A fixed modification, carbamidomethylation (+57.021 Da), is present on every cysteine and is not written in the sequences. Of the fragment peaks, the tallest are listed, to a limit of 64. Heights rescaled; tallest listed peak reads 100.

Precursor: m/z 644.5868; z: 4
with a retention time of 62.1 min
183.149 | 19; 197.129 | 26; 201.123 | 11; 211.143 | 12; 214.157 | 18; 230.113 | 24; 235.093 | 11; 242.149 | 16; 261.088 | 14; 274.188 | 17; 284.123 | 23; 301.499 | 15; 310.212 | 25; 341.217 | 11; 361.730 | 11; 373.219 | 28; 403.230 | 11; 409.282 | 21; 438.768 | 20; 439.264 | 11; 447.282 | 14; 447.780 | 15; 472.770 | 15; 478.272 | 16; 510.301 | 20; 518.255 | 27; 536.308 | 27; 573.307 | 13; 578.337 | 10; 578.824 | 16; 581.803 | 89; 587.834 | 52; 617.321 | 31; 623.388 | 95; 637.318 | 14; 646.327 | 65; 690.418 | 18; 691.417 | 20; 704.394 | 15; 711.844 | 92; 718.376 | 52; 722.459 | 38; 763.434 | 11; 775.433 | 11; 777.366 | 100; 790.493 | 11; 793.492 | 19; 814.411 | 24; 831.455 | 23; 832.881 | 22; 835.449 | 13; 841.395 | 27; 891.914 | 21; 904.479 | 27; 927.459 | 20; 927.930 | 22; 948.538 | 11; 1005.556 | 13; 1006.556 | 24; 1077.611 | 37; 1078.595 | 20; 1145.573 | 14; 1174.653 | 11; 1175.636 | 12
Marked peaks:
* 373.219 = y(3) +PTR
* 831.455 = y(7)
* 472.770 = y(8)²⁺ +I
* 581.803 = y(10)²⁺ +SM
* 646.327 = y(11)²⁺ +E
* 711.844 = y(12)²⁺ +M
* 777.366 = y(13)²⁺ +M
* 841.395 = y(14)²⁺ +Q
* 891.914 = y(15)²⁺ +T
* 510.301 = b(5)
* 623.388 = b(6) +I
* 722.459 = b(7) +V
* 361.730 = b(7)²⁺
* 793.492 = b(8) +A
* 447.780 = b(9)²⁺ +T
* 814.411 = y(7)-NH3
* 1145.573 = y(10)-NH3
* 637.318 = y(11)-H2O²⁺
* 832.881 = y(14)-NH3²⁺
* 438.768 = b(9)-H2O²⁺
* 439.264 = b(9)-NH3²⁺
* 1005.556 = b(10)-NH3
* 197.129 = int. PV
* 230.113 = int. TQ
* 261.088 = int. ME
* 310.212 = int. PVI
* 409.282 = int. PVIV
Best candidate: NAKPVIVATQMMESMITNSRPTR (0.99)
Chemical formula: C107H187N33O34S3
Monoisotopic mass: 2574.3080 Da
Backbone bonds with an ion: 12 of 22
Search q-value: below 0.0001
Protein match: Pyruvate kinase (pyk, A0ABY6IF33)
Order not fixed by the main ion series: N1-V5, S14-M15, T17-R20, P21-R23

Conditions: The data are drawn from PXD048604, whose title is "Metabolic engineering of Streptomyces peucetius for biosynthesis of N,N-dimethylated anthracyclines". Sample source (organism): Streptomyces peucetius subsp. caesius. Cleaved with trypsin. Instrument used: Q Exactive HF. Fragmentation used: HCD.